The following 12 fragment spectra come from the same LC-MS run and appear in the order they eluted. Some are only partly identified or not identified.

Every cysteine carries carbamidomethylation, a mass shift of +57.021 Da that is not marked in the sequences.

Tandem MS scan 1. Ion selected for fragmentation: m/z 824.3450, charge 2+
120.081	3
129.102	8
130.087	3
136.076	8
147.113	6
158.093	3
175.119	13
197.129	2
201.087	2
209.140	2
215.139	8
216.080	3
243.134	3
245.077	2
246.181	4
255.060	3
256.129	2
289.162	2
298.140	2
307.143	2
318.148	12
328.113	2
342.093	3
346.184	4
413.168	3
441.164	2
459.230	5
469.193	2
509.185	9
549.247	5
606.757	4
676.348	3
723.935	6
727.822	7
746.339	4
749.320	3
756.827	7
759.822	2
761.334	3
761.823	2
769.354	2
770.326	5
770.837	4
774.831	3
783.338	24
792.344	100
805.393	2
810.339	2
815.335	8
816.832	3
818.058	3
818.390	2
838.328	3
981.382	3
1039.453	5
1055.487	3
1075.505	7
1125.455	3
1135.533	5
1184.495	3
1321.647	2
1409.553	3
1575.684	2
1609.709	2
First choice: ELEDVTESAESM(ox)NR with a sodium ion in place of a proton (+21.982 Da) (unlocalised) 50%
Observed mass: 1646.675 Da
Ions assigned:
120.081	3	n/a
129.102	8	n/a
130.087	3	n/a
136.076	8	n/a
147.113	6	n/a
158.093	3	y1-NH3
175.119	13	y1
197.129	2	n/a
201.087	2	AE internal
209.140	2	n/a
215.139	8	a2
216.080	3	n/a
243.134	3	b2
245.077	2	n/a
246.181	4	n/a
255.060	3	n/a
256.129	2	n/a
289.162	2	y2
298.140	2	n/a
307.143	2	n/a
318.148	12	n/a
328.113	2	n/a
342.093	3	n/a
346.184	4	n/a
413.168	3	n/a
441.164	2	n/a
459.230	5	y4-CH4SO
469.193	2	n/a
509.185	9	b4
549.247	5	n/a
606.757	4	n/a
676.348	3	n/a
723.935	6	n/a
727.822	7	y13-CH4SO^2
746.339	4	y7-CH4SO
749.320	3	n/a
756.827	7	n/a
759.822	2	y13^2
761.334	3	n/a
761.823	2	n/a
769.354	2	n/a
770.326	5	n/a
770.837	4	n/a
774.831	3	n/a
783.338	24	n/a
792.344	100	parent-CH4SO^2
805.393	2	n/a
810.339	2	y7
815.335	8	parent-H2O^2
816.832	3	n/a
818.058	3	n/a
818.390	2	n/a
838.328	3	n/a
981.382	3	n/a
1039.453	5	n/a
1055.487	3	n/a
1075.505	7	y10-CH4SO
1125.455	3	b10
1135.533	5	n/a
1184.495	3	n/a
1321.647	2	n/a
1409.553	3	n/a
1575.684	2	n/a
1609.709	2	n/a

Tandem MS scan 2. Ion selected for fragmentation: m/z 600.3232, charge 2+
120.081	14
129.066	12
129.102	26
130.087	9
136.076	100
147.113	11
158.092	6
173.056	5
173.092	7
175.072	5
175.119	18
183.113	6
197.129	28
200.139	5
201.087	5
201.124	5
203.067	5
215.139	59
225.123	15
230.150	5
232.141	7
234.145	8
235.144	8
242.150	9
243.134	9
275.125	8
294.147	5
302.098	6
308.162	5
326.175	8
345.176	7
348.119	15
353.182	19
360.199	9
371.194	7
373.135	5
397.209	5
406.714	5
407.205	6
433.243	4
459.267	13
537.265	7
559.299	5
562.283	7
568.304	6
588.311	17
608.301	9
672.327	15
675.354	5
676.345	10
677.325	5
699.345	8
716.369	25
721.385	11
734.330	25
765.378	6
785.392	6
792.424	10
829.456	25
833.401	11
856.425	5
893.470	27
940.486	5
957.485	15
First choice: ELQLQEVQGR 99%
Source protein: Myosin-14 (MYH14, Q7Z406) | Species: Homo sapiens | Observed mass: 1198.632 Da | Order not shown by the fragments: E1-L2
Ions assigned:
120.081	14	n/a
129.066	12	n/a
129.102	26	n/a
130.087	9	n/a
136.076	100	n/a
147.113	11	n/a
158.092	6	y1-NH3
173.056	5	n/a
173.092	7	n/a
175.072	5	n/a
175.119	18	y1
183.113	6	n/a
197.129	28	n/a
200.139	5	n/a
201.087	5	n/a
201.124	5	n/a
203.067	5	n/a
215.139	59	a2
225.123	15	b2-H2O
230.150	5	n/a
232.141	7	y2
234.145	8	n/a
235.144	8	n/a
242.150	9	n/a
243.134	9	b2
275.125	8	n/a
294.147	5	n/a
302.098	6	n/a
308.162	5	n/a
326.175	8	n/a
345.176	7	n/a
348.119	15	n/a
353.182	19	b3-H2O
360.199	9	y3
371.194	7	b3
373.135	5	n/a
397.209	5	n/a
406.714	5	y7-NH3^2
407.205	6	n/a
433.243	4	n/a
459.267	13	y4
537.265	7	n/a
559.299	5	n/a
562.283	7	n/a
568.304	6	n/a
588.311	17	y5
608.301	9	n/a
672.327	15	n/a
675.354	5	n/a
676.345	10	n/a
677.325	5	n/a
699.345	8	y6-NH3
716.369	25	y6
721.385	11	n/a
734.330	25	n/a
765.378	6	n/a
785.392	6	n/a
792.424	10	n/a
829.456	25	y7
833.401	11	n/a
856.425	5	n/a
893.470	27	n/a
940.486	5	y8-NH3
957.485	15	n/a

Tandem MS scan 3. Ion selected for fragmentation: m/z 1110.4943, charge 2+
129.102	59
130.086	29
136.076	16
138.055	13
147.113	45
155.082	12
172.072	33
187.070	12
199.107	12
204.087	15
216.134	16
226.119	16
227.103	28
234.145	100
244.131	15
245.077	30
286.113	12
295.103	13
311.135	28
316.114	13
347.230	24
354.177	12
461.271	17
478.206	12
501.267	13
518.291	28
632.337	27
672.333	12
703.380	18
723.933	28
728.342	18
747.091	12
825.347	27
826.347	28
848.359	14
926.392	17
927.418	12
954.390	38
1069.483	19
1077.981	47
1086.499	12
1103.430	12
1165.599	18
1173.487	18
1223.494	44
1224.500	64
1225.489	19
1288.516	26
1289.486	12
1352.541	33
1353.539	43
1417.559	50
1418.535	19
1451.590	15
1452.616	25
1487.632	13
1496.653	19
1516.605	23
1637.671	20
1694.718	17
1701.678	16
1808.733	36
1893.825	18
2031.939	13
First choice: QAQQ(deam)DRDEMADEVANGNLSK 35%; else QAQ(deam)QDRDEMADEVANGNLSK 25%; else QAQQDRDEMADEVANGNLSK with an M+1 precursor 15%; else Q(deam)AQQDRDEMADEVANGNLSK 10%
Source protein: Myosin-14 (MYH14, Q7Z406) | Species: Homo sapiens | Observed mass: 2218.974 Da
Ions assigned, taking the likeliest candidate:
129.102	59	y1-H2O
130.086	29	y1-NH3
136.076	16	n/a
138.055	13	n/a
147.113	45	y1
155.082	12	n/a
172.072	33	n/a
187.070	12	n/a
199.107	12	n/a
204.087	15	n/a
216.134	16	y2-H2O
226.119	16	n/a
227.103	28	n/a
234.145	100	y2
244.131	15	n/a
245.077	30	n/a
286.113	12	NGN internal
295.103	13	n/a
311.135	28	b3-NH3
316.114	13	ADE internal
347.230	24	y3
354.177	12	n/a
461.271	17	y4
478.206	12	n/a
501.267	13	y5-NH3
518.291	28	y5
632.337	27	y6
672.333	12	n/a
703.380	18	y7
723.933	28	n/a
728.342	18	b6
747.091	12	n/a
825.347	27	b7-H2O
826.347	28	b7-NH3
848.359	14	n/a
926.392	17	n/a
927.418	12	n/a
954.390	38	b8-H2O
1069.483	19	n/a
1077.981	47	n/a
1086.499	12	n/a
1103.430	12	b9
1165.599	18	n/a
1173.487	18	n/a
1223.494	44	n/a
1224.500	64	n/a
1225.489	19	n/a
1288.516	26	n/a
1289.486	12	b11
1352.541	33	n/a
1353.539	43	n/a
1417.559	50	n/a
1418.535	19	b12
1451.590	15	n/a
1452.616	25	n/a
1487.632	13	n/a
1496.653	19	n/a
1516.605	23	n/a
1637.671	20	n/a
1694.718	17	n/a
1701.678	16	n/a
1808.733	36	n/a
1893.825	18	n/a
2031.939	13	n/a

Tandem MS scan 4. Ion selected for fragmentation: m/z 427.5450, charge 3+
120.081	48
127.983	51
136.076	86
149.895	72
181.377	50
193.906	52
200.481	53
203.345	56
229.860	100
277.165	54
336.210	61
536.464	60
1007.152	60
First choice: unassigned
Observed mass: 1279.613 Da

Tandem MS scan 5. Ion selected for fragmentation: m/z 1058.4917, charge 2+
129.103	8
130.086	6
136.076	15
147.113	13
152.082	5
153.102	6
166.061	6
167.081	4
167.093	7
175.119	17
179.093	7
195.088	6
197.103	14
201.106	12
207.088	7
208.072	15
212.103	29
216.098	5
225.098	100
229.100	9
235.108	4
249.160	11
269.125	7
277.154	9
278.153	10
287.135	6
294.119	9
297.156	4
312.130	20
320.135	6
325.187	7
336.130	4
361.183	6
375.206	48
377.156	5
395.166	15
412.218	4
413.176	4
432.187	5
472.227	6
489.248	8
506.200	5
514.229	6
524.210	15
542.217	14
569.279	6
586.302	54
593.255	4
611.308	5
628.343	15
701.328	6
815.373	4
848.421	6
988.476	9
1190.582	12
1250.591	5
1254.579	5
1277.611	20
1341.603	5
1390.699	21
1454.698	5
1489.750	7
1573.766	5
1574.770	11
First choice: SHSTEPNLSSFLNDPNPMK with an M+1 precursor 35%; else SHSTEPN(deam)LSSFLNDPNPMK 25%; else SHSTEPNLSSFLN(deam)DPNPMK 15%
Observed mass: 2114.969 Da (M+1 peak)
Ions assigned, taking the likeliest candidate:
129.103	8	y1-H2O
130.086	6	y1-NH3
136.076	15	n/a
147.113	13	y1
152.082	5	n/a
153.102	6	n/a
166.061	6	n/a
167.081	4	n/a
167.093	7	n/a
175.119	17	n/a
179.093	7	n/a
195.088	6	n/a
197.103	14	a2
201.106	12	PM-CO internal
207.088	7	b2-H2O
208.072	15	n/a
212.103	29	PN internal
216.098	5	n/a
225.098	100	b2
229.100	9	PM internal
235.108	4	SF internal
249.160	11	n/a
269.125	7	n/a
277.154	9	n/a
278.153	10	y2
287.135	6	n/a
294.119	9	b3-H2O
297.156	4	n/a
312.130	20	b3
320.135	6	n/a
325.187	7	PNL internal
336.130	4	n/a
361.183	6	n/a
375.206	48	y3
377.156	5	n/a
395.166	15	b4-H2O
412.218	4	PNLS internal
413.176	4	b4
432.187	5	n/a
472.227	6	y4-NH3
489.248	8	y4
506.200	5	n/a
514.229	6	a5
524.210	15	b5-H2O
542.217	14	b5
569.279	6	y5-NH3
586.302	54	y5
593.255	4	n/a
611.308	5	n/a
628.343	15	n/a
701.328	6	y6
815.373	4	y7
848.421	6	n/a
988.476	9	n/a
1190.582	12	n/a
1250.591	5	n/a
1254.579	5	n/a
1277.611	20	n/a
1341.603	5	n/a
1390.699	21	n/a
1454.698	5	n/a
1489.750	7	n/a
1573.766	5	y14
1574.770	11	y14 iso1

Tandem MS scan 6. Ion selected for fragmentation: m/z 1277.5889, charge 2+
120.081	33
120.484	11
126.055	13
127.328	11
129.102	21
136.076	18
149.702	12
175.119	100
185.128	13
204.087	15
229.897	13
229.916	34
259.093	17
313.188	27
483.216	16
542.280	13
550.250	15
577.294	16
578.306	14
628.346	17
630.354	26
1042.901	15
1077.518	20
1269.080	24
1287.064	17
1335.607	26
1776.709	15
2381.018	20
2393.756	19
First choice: IAQLEEELEEEQSNMELLNDR and a sodium ion in place of a proton (+21.982 Da), position not fixed by the fragments 40%
Observed mass: 2553.163 Da
Ions assigned:
120.081	33	n/a
120.484	11	n/a
126.055	13	n/a
127.328	11	n/a
129.102	21	n/a
136.076	18	n/a
149.702	12	n/a
175.119	100	y1
185.128	13	b2
204.087	15	n/a
229.897	13	n/a
229.916	34	n/a
259.093	17	EE internal
313.188	27	b3
483.216	16	n/a
542.280	13	n/a
550.250	15	n/a
577.294	16	b5
578.306	14	n/a
628.346	17	n/a
630.354	26	y5
1042.901	15	n/a
1077.518	20	b9
1269.080	24	parent-NH3^2
1287.064	17	n/a
1335.607	26	b11
1776.709	15	n/a
2381.018	20	n/a
2393.756	19	n/a

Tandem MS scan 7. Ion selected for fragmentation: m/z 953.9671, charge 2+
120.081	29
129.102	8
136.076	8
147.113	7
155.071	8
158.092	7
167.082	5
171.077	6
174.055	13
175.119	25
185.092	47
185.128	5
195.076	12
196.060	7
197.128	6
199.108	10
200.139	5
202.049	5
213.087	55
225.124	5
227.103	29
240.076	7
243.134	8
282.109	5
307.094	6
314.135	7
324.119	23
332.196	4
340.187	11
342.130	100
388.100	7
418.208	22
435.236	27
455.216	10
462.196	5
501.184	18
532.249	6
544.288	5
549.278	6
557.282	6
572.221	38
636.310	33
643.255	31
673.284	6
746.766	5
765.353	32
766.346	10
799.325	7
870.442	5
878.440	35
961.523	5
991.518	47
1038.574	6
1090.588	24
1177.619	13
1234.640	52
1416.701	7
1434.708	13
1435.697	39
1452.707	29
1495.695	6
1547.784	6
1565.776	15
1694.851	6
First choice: DPELW(diox)GSVLLESNPYR 90%
Source protein: Clathrin heavy chain 1 (CLTC, Q00610) | Species: Homo sapiens | Observed mass: 1905.920 Da | Order not shown by the fragments: D1-P2, P14-Y15
Ions assigned:
120.081	29	n/a
129.102	8	n/a
136.076	8	imm(Y)
147.113	7	n/a
155.071	8	n/a
158.092	7	y1-NH3
167.082	5	n/a
171.077	6	n/a
174.055	13	n/a
175.119	25	y1
185.092	47	a2
185.128	5	n/a
195.076	12	b2-H2O
196.060	7	n/a
197.128	6	n/a
199.108	10	PE-CO internal
200.139	5	n/a
202.049	5	n/a
213.087	55	b2
225.124	5	EL-H2O internal
227.103	29	PE internal
240.076	7	n/a
243.134	8	EL internal
282.109	5	n/a
307.094	6	n/a
314.135	7	a3
324.119	23	b3-H2O
332.196	4	n/a
340.187	11	PEL internal
342.130	100	b3
388.100	7	n/a
418.208	22	y3-NH3
435.236	27	y3
455.216	10	b4
462.196	5	W(diox)GSV internal
501.184	18	n/a
532.249	6	y4-NH3
544.288	5	n/a
549.278	6	y4
557.282	6	n/a
572.221	38	n/a
636.310	33	y5
643.255	31	n/a
673.284	6	b5
746.766	5	n/a
765.353	32	y6
766.346	10	n/a
799.325	7	b7-H2O
870.442	5	n/a
878.440	35	y7
961.523	5	n/a
991.518	47	y8
1038.574	6	n/a
1090.588	24	y9
1177.619	13	y10
1234.640	52	y11
1416.701	7	n/a
1434.708	13	y12-H2O
1435.697	39	y12-NH3
1452.707	29	y12
1495.695	6	n/a
1547.784	6	y13-H2O
1565.776	15	n/a
1694.851	6	y14

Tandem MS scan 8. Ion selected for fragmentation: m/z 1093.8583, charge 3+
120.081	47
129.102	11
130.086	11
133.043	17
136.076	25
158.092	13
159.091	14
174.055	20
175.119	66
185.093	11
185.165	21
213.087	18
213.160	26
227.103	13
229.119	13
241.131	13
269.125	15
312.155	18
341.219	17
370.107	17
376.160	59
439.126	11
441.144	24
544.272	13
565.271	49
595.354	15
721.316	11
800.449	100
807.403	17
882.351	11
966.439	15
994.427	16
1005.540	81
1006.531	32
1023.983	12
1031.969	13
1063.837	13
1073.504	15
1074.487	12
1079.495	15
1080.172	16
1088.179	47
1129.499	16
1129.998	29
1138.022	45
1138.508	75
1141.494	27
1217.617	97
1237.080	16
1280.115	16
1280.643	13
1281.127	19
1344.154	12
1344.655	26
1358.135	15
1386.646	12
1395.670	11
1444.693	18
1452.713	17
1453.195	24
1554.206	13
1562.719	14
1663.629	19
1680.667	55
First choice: RECFGACLFTCYDLLRPDVVLETAW(diox)R 40%
Observed mass: 3278.553 Da
Ions assigned:
120.081	47	imm(F)
129.102	11	n/a
130.086	11	n/a
133.043	17	imm(C(cam))
136.076	25	imm(Y)
158.092	13	y1-NH3
159.091	14	imm(W)
174.055	20	n/a
175.119	66	y1
185.093	11	PD-CO internal
185.165	21	VL-CO internal
213.087	18	PD internal
213.160	26	VL internal
227.103	13	n/a
229.119	13	DL internal
241.131	13	n/a
269.125	15	b2-NH3
312.155	18	PDV internal
341.219	17	n/a
370.107	17	n/a
376.160	59	y2-NH3
439.126	11	CYD internal
441.144	24	n/a
544.272	13	n/a
565.271	49	y4
595.354	15	n/a
721.316	11	b6
800.449	100	y13^2
807.403	17	y6
882.351	11	n/a
966.439	15	n/a
994.427	16	b8
1005.540	81	y8
1006.531	32	n/a
1023.983	12	n/a
1031.969	13	b16^2
1063.837	13	n/a
1073.504	15	n/a
1074.487	12	n/a
1079.495	15	n/a
1080.172	16	n/a
1088.179	47	parent-NH3^3
1129.499	16	b18-NH3^2
1129.998	29	b18-NH3^2 iso1
1138.022	45	b18^2
1138.508	75	n/a
1141.494	27	b9
1217.617	97	y10
1237.080	16	b20^2
1280.115	16	y20^2
1280.643	13	n/a
1281.127	19	n/a
1344.154	12	y22^2
1344.655	26	y22^2 iso1
1358.135	15	b22^2
1386.646	12	n/a
1395.670	11	n/a
1444.693	18	n/a
1452.713	17	n/a
1453.195	24	n/a
1554.206	13	n/a
1562.719	14	n/a
1663.629	19	b13-NH3
1680.667	55	b13

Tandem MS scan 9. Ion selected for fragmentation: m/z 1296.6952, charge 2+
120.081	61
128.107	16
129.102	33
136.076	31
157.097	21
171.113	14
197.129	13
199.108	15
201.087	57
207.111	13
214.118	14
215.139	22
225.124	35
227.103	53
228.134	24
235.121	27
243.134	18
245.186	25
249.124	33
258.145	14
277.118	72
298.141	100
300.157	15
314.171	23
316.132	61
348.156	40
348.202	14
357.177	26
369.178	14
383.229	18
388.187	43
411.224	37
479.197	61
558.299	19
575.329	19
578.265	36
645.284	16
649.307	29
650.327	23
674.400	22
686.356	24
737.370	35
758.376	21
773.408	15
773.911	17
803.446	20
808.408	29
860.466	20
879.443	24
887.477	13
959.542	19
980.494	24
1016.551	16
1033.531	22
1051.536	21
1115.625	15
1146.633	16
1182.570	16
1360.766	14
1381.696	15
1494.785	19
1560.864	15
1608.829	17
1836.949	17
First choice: FEAPEALFQPHLINVEGVGVAELL 45%
Observed mass: 2591.376 Da
Ions assigned:
120.081	61	imm(F)
128.107	16	n/a
129.102	33	n/a
136.076	31	n/a
157.097	21	n/a
171.113	14	n/a
197.129	13	n/a
199.108	15	n/a
201.087	57	n/a
207.111	13	n/a
214.118	14	n/a
215.139	22	n/a
225.124	35	n/a
227.103	53	n/a
228.134	24	n/a
235.121	27	n/a
243.134	18	n/a
245.186	25	y2
249.124	33	a2
258.145	14	n/a
277.118	72	b2
298.141	100	n/a
300.157	15	n/a
314.171	23	n/a
316.132	61	n/a
348.156	40	b3
348.202	14	n/a
357.177	26	n/a
369.178	14	n/a
383.229	18	n/a
388.187	43	n/a
411.224	37	n/a
479.197	61	n/a
558.299	19	n/a
575.329	19	n/a
578.265	36	n/a
645.284	16	b6
649.307	29	n/a
650.327	23	n/a
674.400	22	n/a
686.356	24	n/a
737.370	35	n/a
758.376	21	b7
773.408	15	n/a
773.911	17	n/a
803.446	20	n/a
808.408	29	n/a
860.466	20	n/a
879.443	24	n/a
887.477	13	n/a
959.542	19	n/a
980.494	24	n/a
1016.551	16	n/a
1033.531	22	n/a
1051.536	21	n/a
1115.625	15	n/a
1146.633	16	n/a
1182.570	16	n/a
1360.766	14	n/a
1381.696	15	n/a
1494.785	19	n/a
1560.864	15	n/a
1608.829	17	n/a
1836.949	17	n/a

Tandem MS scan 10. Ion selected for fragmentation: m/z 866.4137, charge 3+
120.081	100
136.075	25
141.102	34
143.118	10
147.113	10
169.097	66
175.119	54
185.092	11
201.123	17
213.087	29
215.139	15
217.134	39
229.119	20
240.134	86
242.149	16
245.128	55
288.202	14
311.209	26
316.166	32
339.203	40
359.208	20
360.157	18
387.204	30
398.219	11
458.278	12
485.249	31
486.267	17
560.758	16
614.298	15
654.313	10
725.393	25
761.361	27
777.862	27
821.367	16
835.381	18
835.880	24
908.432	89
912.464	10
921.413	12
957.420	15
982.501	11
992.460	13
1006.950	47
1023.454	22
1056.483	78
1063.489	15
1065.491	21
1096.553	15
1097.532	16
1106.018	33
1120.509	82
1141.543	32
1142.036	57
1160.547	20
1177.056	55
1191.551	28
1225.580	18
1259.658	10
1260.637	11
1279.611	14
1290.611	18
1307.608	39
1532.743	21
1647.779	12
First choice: FPAAVVVEDDLEVAPDFFEYFR with a sodium ion in place of a proton (+21.982 Da) (unlocalised) 90%
Source protein: Alpha-1,3-mannosyl-glycoprotein 2-beta-N-acetylglucosaminyltransferase (MGAT1, P26572) | Species: Homo sapiens | Observed mass: 2596.219 Da
Ions assigned:
120.081	100	imm(F)
136.075	25	imm(Y)
141.102	34	PA-CO internal
143.118	10	n/a
147.113	10	n/a
169.097	66	PA internal
175.119	54	y1
185.092	11	PD-CO internal
201.123	17	VE-CO internal
213.087	29	PD internal
215.139	15	n/a
217.134	39	a2
229.119	20	VE internal
240.134	86	PAA internal
242.149	16	AAV internal
245.128	55	b2
288.202	14	n/a
311.209	26	n/a
316.166	32	b3
339.203	40	PAAV internal
359.208	20	a4
360.157	18	PDF internal
387.204	30	b4
398.219	11	n/a
458.278	12	a5
485.249	31	y3
486.267	17	b5
560.758	16	y8^2
614.298	15	y4
654.313	10	n/a
725.393	25	n/a
761.361	27	y5
777.862	27	n/a
821.367	16	n/a
835.381	18	y13^2
835.880	24	y13^2 iso1
908.432	89	y6
912.464	10	n/a
921.413	12	n/a
957.420	15	y15^2
982.501	11	n/a
992.460	13	n/a
1006.950	47	y16^2
1023.454	22	y7
1056.483	78	y17^2
1063.489	15	n/a
1065.491	21	b10
1096.553	15	n/a
1097.532	16	n/a
1106.018	33	y18^2
1120.509	82	y8
1141.543	32	y19^2
1142.036	57	y19^2 iso1
1160.547	20	b11-H2O
1177.056	55	y20^2
1191.551	28	y9
1225.580	18	y21^2
1259.658	10	n/a
1260.637	11	n/a
1279.611	14	n/a
1290.611	18	y10
1307.608	39	b12
1532.743	21	y12
1647.779	12	n/a

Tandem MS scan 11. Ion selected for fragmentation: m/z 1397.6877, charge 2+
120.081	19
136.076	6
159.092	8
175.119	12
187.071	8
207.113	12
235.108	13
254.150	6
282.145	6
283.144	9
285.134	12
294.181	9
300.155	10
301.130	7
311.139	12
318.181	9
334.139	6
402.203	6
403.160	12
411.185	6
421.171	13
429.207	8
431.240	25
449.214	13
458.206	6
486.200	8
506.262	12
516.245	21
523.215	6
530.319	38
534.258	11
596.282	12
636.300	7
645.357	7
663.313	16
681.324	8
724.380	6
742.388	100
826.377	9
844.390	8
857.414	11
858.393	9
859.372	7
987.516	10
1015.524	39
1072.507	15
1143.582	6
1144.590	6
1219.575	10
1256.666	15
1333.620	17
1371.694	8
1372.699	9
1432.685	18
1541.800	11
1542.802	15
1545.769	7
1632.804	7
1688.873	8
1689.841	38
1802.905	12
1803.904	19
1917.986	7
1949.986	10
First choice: SFEGLFYFLGSIVNFSQDPDVHFK with an M+1 precursor 99%
Source protein: Clathrin heavy chain 1 (CLTC, Q00610) | Species: Homo sapiens | Observed mass: 2793.361 Da (M+1 peak) | Order not shown by the fragments: S1-F2, E3-G4, L9-G10, S16-Q17, P19-V21, F23-K24
Ions assigned:
120.081	19	imm(F)
136.076	6	imm(Y)
159.092	8	n/a
175.119	12	n/a
187.071	8	EG internal
207.113	12	a2
235.108	13	b2
254.150	6	n/a
282.145	6	EGL-H2O internal
283.144	9	FY-CO internal
285.134	12	HF internal
294.181	9	y2
300.155	10	EGL internal
301.130	7	n/a
311.139	12	FY internal
318.181	9	GLF internal
334.139	6	FEG internal
402.203	6	n/a
403.160	12	b4-H2O
411.185	6	n/a
421.171	13	b4
429.207	8	n/a
431.240	25	y3
449.214	13	PDVH internal
458.206	6	FYF internal
486.200	8	n/a
506.262	12	a5
516.245	21	b5-H2O
523.215	6	n/a
530.319	38	n/a
534.258	11	b5
596.282	12	PDVHF internal
636.300	7	n/a
645.357	7	n/a
663.313	16	b6-H2O
681.324	8	b6
724.380	6	y6-H2O
742.388	100	y6
826.377	9	b7-H2O
844.390	8	b7
857.414	11	y7
858.393	9	n/a
859.372	7	n/a
987.516	10	n/a
1015.524	39	n/a
1072.507	15	y9
1143.582	6	n/a
1144.590	6	n/a
1219.575	10	y10
1256.666	15	n/a
1333.620	17	y11
1371.694	8	n/a
1372.699	9	n/a
1432.685	18	y12
1541.800	11	n/a
1542.802	15	n/a
1545.769	7	y13
1632.804	7	y14
1688.873	8	n/a
1689.841	38	n/a
1802.905	12	y16
1803.904	19	y16 iso1
1917.986	7	n/a
1949.986	10	y17

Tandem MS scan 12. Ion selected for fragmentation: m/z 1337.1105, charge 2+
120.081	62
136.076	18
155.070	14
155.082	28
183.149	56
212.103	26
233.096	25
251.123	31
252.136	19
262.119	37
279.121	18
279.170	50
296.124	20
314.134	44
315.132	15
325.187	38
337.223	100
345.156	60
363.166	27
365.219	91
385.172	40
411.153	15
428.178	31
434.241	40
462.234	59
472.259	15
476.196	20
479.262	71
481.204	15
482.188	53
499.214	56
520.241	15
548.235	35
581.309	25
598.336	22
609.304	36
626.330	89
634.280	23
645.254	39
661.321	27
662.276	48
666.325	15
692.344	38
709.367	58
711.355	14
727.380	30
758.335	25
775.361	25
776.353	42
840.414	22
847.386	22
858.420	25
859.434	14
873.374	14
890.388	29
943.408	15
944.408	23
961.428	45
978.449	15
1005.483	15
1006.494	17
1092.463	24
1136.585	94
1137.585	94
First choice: NPTDAYLDAMMNEAPGPINFTMFL 90%
Source protein: Myosin regulatory light chain 12B (MYL12B, O14950) | Species: Homo sapiens | Observed mass: 2672.206 Da | Order not shown by the fragments: N1-P2, T3-D4, M11-A14, P15-M22, F23-L24
Ions assigned:
120.081	62	imm(F)
136.076	18	imm(Y)
155.070	14	n/a
155.082	28	n/a
183.149	56	n/a
212.103	26	b2
233.096	25	n/a
251.123	31	n/a
252.136	19	PGP internal
262.119	37	n/a
279.121	18	n/a
279.170	50	y2
296.124	20	b3-NH3
314.134	44	PTD internal
315.132	15	NEA internal
325.187	38	PIN internal
337.223	100	n/a
345.156	60	NFT-H2O internal
363.166	27	NFT internal
365.219	91	PGPI internal
385.172	40	PTDA internal
411.153	15	b4-NH3
428.178	31	b4
434.241	40	n/a
462.234	59	n/a
472.259	15	n/a
476.196	20	n/a
479.262	71	PGPIN internal
481.204	15	b5-H2O
482.188	53	b5-NH3
499.214	56	b5
520.241	15	n/a
548.235	35	PTDAY internal
581.309	25	n/a
598.336	22	n/a
609.304	36	n/a
626.330	89	PGPINF internal
634.280	23	a6
645.254	39	b6-NH3
661.321	27	PTDAYL internal
662.276	48	b6
666.325	15	n/a
692.344	38	n/a
709.367	58	n/a
711.355	14	n/a
727.380	30	n/a
758.335	25	b7-NH3
775.361	25	b7
776.353	42	n/a
840.414	22	n/a
847.386	22	n/a
858.420	25	n/a
859.434	14	n/a
873.374	14	n/a
890.388	29	b8
943.408	15	b9-H2O
944.408	23	n/a
961.428	45	b9
978.449	15	n/a
1005.483	15	n/a
1006.494	17	n/a
1092.463	24	b10
1136.585	94	y10
1137.585	94	y10 iso1

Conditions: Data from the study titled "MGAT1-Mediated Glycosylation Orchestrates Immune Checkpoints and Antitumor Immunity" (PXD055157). The sample under study is from Homo sapiens. Sample details: strain: MDA-MB-468; material: cell lysate; extract: anti-Flag immunopurification, on-bead digest. The protein sample was treated with trypsin for digestion. MS/MS on Q Exactive Plus, fragmentation by HCD.